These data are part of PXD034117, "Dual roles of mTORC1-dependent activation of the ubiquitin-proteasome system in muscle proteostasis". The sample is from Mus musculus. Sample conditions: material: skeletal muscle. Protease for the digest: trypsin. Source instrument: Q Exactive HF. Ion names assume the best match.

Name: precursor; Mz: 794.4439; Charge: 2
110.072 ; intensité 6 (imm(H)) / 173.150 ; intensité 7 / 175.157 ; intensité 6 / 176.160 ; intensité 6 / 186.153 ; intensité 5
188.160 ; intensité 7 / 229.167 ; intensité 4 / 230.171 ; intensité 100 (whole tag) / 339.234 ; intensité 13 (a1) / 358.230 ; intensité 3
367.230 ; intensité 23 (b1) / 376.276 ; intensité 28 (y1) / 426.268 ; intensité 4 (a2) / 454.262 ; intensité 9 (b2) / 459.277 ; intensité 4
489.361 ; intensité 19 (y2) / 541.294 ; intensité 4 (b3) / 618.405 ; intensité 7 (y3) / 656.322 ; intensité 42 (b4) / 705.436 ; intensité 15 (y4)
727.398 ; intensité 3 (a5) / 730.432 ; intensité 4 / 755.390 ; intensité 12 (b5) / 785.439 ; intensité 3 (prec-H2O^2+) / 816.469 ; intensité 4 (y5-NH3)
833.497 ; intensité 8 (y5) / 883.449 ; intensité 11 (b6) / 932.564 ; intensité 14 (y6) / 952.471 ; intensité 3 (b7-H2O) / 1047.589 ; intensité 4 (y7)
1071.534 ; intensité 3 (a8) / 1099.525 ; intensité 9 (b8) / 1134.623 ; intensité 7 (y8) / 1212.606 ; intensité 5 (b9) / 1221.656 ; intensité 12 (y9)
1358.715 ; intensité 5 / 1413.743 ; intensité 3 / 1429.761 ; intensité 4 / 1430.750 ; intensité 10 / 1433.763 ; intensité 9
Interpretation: [+229.1629]-HSSDVQSELK[+229.1629] (0.99)
Molecular formula: C62[13C]8H116N16[15N]2O23
Source protein: Nebulin (Neb, A0A571BF58)
Location: 4964-4973
Taxon: Mus musculus
Specificity: one end was not made by the enzyme
Order not fixed by the main ion series: none